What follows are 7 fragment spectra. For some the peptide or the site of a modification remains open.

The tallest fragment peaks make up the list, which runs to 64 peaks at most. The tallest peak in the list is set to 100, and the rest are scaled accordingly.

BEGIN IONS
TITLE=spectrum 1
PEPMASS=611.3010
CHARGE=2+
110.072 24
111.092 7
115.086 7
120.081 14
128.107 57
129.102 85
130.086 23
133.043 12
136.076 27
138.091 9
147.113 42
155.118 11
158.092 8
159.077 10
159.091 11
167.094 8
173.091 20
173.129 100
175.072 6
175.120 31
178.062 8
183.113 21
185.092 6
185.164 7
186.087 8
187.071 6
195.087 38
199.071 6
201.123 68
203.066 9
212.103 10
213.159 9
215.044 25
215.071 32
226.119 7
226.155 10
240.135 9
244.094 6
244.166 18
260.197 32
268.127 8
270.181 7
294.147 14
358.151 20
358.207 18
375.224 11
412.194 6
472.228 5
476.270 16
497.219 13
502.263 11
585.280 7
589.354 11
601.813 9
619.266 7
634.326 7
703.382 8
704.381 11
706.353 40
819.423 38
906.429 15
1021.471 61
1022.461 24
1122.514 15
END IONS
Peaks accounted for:
y1: 147.11
y2: 260.20
y3: 375.22
y4: 476.27
y5: 589.35
y6: 704.38
y9: 1021.47
y10: 1122.51
b2: 201.12
y1-H2O: 129.10
y1-NH3: 130.09
b2-H2O: 183.11
a2: 173.13
Assignment: VTN(+0.98)SDDLTDLK - 90%
Molecular formula: C50H84N12O23; Matched intensity: 40%

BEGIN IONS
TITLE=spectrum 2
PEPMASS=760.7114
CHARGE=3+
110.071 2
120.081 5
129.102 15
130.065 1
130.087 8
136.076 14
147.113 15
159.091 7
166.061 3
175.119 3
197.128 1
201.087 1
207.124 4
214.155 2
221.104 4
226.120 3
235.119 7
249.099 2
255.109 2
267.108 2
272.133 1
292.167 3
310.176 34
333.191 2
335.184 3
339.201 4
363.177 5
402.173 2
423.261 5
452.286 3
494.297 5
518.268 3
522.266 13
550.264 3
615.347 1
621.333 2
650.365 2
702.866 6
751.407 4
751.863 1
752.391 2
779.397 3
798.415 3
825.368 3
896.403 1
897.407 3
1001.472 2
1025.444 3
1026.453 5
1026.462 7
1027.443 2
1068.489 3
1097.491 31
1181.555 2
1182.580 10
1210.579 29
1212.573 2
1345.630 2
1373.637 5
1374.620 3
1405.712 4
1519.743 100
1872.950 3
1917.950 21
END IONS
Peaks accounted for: nothing assigned
Assignment: not identified

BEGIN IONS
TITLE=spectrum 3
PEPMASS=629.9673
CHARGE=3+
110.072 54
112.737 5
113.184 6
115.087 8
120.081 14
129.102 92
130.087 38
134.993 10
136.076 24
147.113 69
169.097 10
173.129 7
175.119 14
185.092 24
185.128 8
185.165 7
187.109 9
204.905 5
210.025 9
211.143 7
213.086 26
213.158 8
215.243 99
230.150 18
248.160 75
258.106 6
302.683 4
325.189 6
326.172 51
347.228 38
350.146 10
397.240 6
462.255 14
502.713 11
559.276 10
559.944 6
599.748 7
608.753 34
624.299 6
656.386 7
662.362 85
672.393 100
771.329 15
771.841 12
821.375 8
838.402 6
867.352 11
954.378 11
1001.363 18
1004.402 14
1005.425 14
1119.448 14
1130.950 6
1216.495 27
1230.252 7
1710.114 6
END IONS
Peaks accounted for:
y1: 147.11
y2: 248.16
y3: 347.23
y4: 462.26
y6: 672.39
y14 2+: 838.40
y14 3+: 559.28
b2: 213.09
b3: 350.15
b10: 1216.50
b10 2+: 608.75
b13 2+: 771.33
y1-H2O: 129.10
y1-NH3: 130.09
y2-H2O: 230.15
b7-H2O: 821.38
b10-H2O 2+: 599.75
a2: 185.09
precursor-NH3 3+: 624.30
internal PL: 211.14
internal DPL: 326.17
H immonium: 110.07
F immonium: 120.08
Assignment: PDHEGRFDFDPLDVTK - 90%
Molecular formula: C84H122N22O28; Matched intensity: 61%

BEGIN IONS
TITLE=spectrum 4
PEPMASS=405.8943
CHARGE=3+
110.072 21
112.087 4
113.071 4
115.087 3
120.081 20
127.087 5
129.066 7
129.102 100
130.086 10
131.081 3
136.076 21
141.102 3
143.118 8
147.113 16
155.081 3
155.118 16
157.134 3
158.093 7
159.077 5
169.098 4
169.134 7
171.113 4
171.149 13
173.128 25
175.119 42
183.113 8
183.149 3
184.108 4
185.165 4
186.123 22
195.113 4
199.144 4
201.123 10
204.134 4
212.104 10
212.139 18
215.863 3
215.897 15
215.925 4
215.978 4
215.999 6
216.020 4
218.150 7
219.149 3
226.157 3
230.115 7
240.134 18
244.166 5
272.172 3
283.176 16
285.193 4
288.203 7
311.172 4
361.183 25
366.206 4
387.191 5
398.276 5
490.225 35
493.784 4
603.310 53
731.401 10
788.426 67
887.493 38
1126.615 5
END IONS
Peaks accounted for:
y1: 175.12
y3: 361.18
y4: 490.23
y5: 603.31
y6: 731.40
y6 2+: 366.21
y7: 788.43
y8: 887.49
y9 2+: 493.78
b2: 129.07
b3: 230.12
y1-NH3: 158.09
y11-H2O: 1126.62
b3-H2O: 212.10
b4-H2O: 311.17
internal VGK: 285.19
internal VGKL: 398.28
R-NH3 immonium: 112.09
Assignment: AGTVVGKLEGER - 99%
Molecular formula: C51H90N16O18; Matched intensity: 41%

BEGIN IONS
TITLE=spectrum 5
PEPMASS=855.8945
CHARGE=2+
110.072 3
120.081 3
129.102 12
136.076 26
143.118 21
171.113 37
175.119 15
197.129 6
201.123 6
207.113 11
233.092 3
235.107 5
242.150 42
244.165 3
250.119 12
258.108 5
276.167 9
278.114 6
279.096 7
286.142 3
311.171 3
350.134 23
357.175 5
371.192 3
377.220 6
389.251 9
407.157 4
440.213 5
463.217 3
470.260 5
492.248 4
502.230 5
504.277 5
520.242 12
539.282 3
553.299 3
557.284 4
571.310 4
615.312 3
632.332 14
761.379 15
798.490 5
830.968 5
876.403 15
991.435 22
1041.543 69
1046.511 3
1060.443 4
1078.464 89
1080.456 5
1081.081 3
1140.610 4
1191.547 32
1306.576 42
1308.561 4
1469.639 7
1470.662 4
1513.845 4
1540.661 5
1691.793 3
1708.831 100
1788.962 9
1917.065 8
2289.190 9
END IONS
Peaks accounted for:
y1: 175.12
y2: 276.17
y3: 389.25
y4: 504.28
y5: 632.33
y6: 761.38
y7: 876.40
y8: 991.44
y9: 1078.46
y10: 1191.55
y11: 1306.58
y12: 1469.64
b2: 171.11
b3: 242.15
b5: 520.24
b5-H2O: 502.23
b6-H2O: 615.31
a2: 143.12
a5: 492.25
internal IS: 201.12
internal AY-CO: 207.11
internal AY: 235.11
internal Q(+0.98)Q: 258.11
internal YD: 279.10
internal AYD: 350.13
internal QDI: 357.18
internal LAYD: 463.22
Y immonium: 136.08
Assignment: GLAYDISDDQ(+0.98)QDITR - 98%
Molecular formula: C71H111N19O30; Matched intensity: 59%

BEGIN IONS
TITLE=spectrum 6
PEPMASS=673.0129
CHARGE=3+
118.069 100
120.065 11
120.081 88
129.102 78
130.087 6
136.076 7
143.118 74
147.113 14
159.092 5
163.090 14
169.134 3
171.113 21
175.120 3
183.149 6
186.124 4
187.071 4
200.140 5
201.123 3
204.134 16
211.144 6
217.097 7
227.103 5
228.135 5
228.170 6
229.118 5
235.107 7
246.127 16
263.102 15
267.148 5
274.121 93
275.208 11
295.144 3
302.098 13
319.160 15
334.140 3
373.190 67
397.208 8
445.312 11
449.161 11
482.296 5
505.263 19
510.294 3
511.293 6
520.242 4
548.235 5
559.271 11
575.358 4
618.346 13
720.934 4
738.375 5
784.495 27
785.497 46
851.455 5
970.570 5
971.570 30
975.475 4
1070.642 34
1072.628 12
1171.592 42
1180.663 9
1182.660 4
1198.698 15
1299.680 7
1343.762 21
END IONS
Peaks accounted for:
y1: 147.11
y2: 204.13
y3: 319.16
y5: 505.26
y6: 618.35
y10: 975.48
y12: 1171.59
y13: 1299.68
b2: 171.11
y1-H2O: 129.10
y1-NH3: 130.09
y2-H2O: 186.12
a2: 143.12
internal DAD: 302.10
internal FDA: 334.14
F immonium: 120.08
Assignment: GIFDADVKPVGDNAISVDGK - 90%
Molecular formula: C88H141N23O31; Matched intensity: 37%

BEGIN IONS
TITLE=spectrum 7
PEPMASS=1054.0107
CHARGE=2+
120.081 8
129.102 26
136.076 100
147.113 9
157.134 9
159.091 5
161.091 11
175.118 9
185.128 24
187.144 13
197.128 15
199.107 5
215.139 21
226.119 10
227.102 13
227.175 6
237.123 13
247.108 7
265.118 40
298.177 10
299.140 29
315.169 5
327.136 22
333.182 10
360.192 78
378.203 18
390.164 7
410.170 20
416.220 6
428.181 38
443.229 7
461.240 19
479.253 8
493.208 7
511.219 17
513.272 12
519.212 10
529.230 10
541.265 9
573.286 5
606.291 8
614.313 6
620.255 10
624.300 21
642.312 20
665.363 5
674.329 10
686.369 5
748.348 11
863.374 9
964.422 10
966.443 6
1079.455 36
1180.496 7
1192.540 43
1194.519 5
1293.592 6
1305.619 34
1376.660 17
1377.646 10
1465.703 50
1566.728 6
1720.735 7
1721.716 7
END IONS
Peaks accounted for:
y2: 161.09
y13: 1465.70
b2: 215.14
b3: 378.20
b4: 541.27
b5: 642.31
b2-H2O: 197.13
b3-H2O: 360.19
b5-H2O: 624.30
a2: 187.14
a4: 513.27
a5: 614.31
internal PEY: 390.16
internal TYY-H2O: 410.17
internal TYY: 428.18
internal TYYT: 529.23
internal PEYET: 620.26
internal PEYETK: 748.35
Y immonium: 136.08
Assignment: LTYYTPEYETKDTDILAA - 90%
Molecular formula: C96H143N19O34; Matched intensity: 45%

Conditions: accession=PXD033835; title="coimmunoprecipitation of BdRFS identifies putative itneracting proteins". The material is from Brachypodium distachyon. Digestion protease: trypsin. MS used: Q Exactive HF. Fragment m/z values are singly charged equivalents where a charge could be assigned, and as recorded otherwise.